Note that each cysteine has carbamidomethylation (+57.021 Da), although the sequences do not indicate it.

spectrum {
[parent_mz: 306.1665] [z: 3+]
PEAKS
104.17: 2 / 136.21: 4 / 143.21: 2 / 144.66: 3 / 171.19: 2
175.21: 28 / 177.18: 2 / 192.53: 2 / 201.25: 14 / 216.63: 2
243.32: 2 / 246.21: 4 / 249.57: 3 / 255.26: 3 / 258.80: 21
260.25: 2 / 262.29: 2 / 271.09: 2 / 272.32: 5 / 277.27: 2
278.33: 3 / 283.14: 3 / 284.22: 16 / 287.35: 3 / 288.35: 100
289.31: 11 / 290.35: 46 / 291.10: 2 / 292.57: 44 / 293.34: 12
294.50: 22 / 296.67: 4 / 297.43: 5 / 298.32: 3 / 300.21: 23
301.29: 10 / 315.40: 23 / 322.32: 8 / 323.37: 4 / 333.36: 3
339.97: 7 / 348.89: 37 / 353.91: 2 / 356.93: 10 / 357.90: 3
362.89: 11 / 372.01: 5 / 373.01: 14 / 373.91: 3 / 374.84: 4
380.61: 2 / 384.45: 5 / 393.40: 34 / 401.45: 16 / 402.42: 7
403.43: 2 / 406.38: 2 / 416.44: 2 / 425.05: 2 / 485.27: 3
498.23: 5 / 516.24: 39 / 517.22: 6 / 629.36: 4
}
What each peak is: y1 +R at 175.21 | y2 +I at 288.35 | b2 +DR at 272.32 | b4 +ED at 516.24 | b5 +L at 629.36 | b5++ at 315.40 | b6-H2O++ at 362.89 | b3++ or y3++ at 201.25 | y4++ or b4++ at 258.80 | b4 isotope at 517.22
Best candidate: DREDLIR (confidence 95%)
Elemental formula: C37H65N13O14
Calculated monoisotopic mass: 915.4774 Da
Mass error: +0.3 ppm
Bond coverage: 4 of 6
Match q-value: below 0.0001

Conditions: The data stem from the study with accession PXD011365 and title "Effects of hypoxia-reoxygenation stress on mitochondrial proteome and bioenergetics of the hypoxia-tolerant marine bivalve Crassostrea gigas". Sample: Magallana gigas. Sample details: material: gill mitochondria; extract: phosphoprotein-enriched mitochondrial proteins. enzyme=trypsin. Low-resolution MS/MS; allow 0.5 m/z on fragment masses.